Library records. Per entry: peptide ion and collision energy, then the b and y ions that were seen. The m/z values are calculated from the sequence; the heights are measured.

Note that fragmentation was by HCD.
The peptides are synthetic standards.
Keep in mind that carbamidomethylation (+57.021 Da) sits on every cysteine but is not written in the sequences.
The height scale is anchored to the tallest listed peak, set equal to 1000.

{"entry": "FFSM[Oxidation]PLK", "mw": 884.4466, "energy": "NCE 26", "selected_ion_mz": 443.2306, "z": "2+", "ms2": [[147.113, 70, "y(1)"], [260.197, 15, "y(2)"], [295.144, 128, "b(2)"], [357.250, 340, "y(3)"], [369.696, 33, "y(6) 2+"], [504.285, 42, "y(4)"], [529.212, 18, "b(4)"], [591.317, 1000, "y(5)"], [626.264, 6, "b(5)"], [738.385, 370, "y(6)"]]}

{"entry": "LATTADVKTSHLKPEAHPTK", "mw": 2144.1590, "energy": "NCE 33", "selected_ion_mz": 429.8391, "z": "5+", "ms2": [[147.113, 348, "y(1)"], [173.110, 53, "y(3) 2+"], [185.128, 337, "b(2)"], [248.160, 250, "y(2)"], [277.158, 80, "y(5) 2+"], [345.213, 867, "y(3)"], [390.206, 351, "y(7) 2+"], [449.246, 137, "y(12) 3+"], [454.253, 196, "y(8) 2+"], [458.261, 48, "b(5)"], [482.272, 146, "y(4)"], [491.944, 109, "y(13) 3+"], [524.967, 198, "y(14) 3+"], [553.309, 268, "y(5)"], [563.299, 300, "b(11) 2+"], [563.309, 300, "y(15) 3+"], [579.325, 94, "y(10) 2+"], [586.988, 281, "y(16) 3+"], [620.671, 187, "y(17) 3+"], [622.841, 111, "y(11) 2+"], [654.353, 64, "y(18) 3+"], [672.356, 69, "b(7)"], [673.365, 304, "y(12) 2+"], [682.352, 90, "y(6)"], [737.412, 281, "y(13) 2+"], [779.405, 1000, "y(7)"], [786.946, 89, "y(14) 2+"], [844.460, 160, "y(15) 2+"], [907.500, 107, "y(8)"], [1020.584, 69, "y(9)"]]}

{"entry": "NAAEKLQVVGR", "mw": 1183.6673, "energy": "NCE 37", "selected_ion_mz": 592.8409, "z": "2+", "ms2": [[175.119, 321, "y(1)"], [186.087, 599, "b(2)"], [232.140, 182, "y(2)"], [257.124, 258, "b(3)"], [314.177, 47, "b(6) 2+"], [331.209, 173, "y(3)"], [386.167, 72, "b(4)"], [400.261, 124, "y(7) 2+"], [430.277, 246, "y(4)"], [464.782, 55, "y(8) 2+"], [500.301, 100, "y(9) 2+"], [535.819, 137, "y(10) 2+"], [558.336, 619, "y(5)"], [627.346, 62, "b(6)"], [671.420, 1000, "y(6)"], [799.515, 623, "y(7)"], [928.557, 615, "y(8)"], [999.595, 531, "y(9)"]]}

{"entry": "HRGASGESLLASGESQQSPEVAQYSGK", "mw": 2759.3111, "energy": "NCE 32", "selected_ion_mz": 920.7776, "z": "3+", "ms2": [[147.113, 78, "y(1)"], [204.134, 207, "y(2)"], [291.166, 468, "y(3)"], [391.681, 55, "b(8) 2+"], [448.223, 159, "b(9) 2+"], [454.230, 527, "y(4)"], [489.748, 198, "y(9) 2+"], [504.765, 163, "b(10) 2+"], [533.264, 27, "y(10) 2+"], [540.283, 78, "b(11) 2+"], [566.279, 75, "b(6)"], [582.288, 286, "y(5)"], [583.799, 33, "b(12) 2+"], [612.310, 100, "b(13) 2+"], [653.325, 652, "y(6)"], [676.831, 49, "b(14) 2+"], [695.322, 210, "b(7)"], [720.347, 34, "b(15) 2+"], [752.394, 267, "y(7)"], [782.354, 323, "b(8)"], [784.377, 36, "b(16) 2+"], [848.406, 42, "b(17) 2+"], [881.436, 73, "y(8)"], [891.922, 45, "b(18) 2+"], [895.438, 455, "b(9)"], [978.489, 1000, "y(9)"], [1008.522, 565, "b(10)"], [1065.521, 613, "y(10)"], [1079.559, 408, "b(11)"], [1166.591, 123, "b(12)"], [1193.580, 167, "y(11)"], [1223.613, 49, "b(13)"], [1321.638, 47, "y(12)"], [1352.655, 122, "b(14)"], [1408.670, 82, "y(13)"], [1439.687, 74, "b(15)"], [1594.734, 42, "y(15)"], [1681.766, 27, "y(16)"]]}

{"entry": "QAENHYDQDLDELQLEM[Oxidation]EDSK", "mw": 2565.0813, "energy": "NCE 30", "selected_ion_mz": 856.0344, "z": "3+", "ms2": [[147.113, 126, "y(1)"], [200.103, 66, "b(2)"], [234.145, 447, "y(2)"], [349.172, 198, "y(3)"], [429.672, 34, "b(7) 2+"], [478.214, 216, "y(4)"], [493.702, 25, "b(8) 2+"], [498.221, 24, "y(8) 2+"], [551.215, 260, "b(9) 2+"], [580.247, 73, "b(5)"], [607.757, 40, "b(10) 2+"], [625.250, 434, "y(5)"], [665.271, 392, "b(11) 2+"], [729.792, 350, "b(12) 2+"], [743.311, 92, "b(6)"], [754.292, 862, "y(6)"], [786.334, 78, "b(13) 2+"], [850.363, 32, "b(14) 2+"], [858.338, 165, "b(7)"], [867.376, 1000, "y(7)"], [986.396, 100, "b(8)"], [995.435, 497, "y(8)"], [1101.423, 186, "b(9)"], [1108.519, 245, "y(9)"], [1214.507, 147, "b(10)"], [1237.562, 82, "y(10)"], [1329.534, 93, "b(11)"], [1352.589, 130, "y(11)"], [1458.577, 136, "b(12)"]]}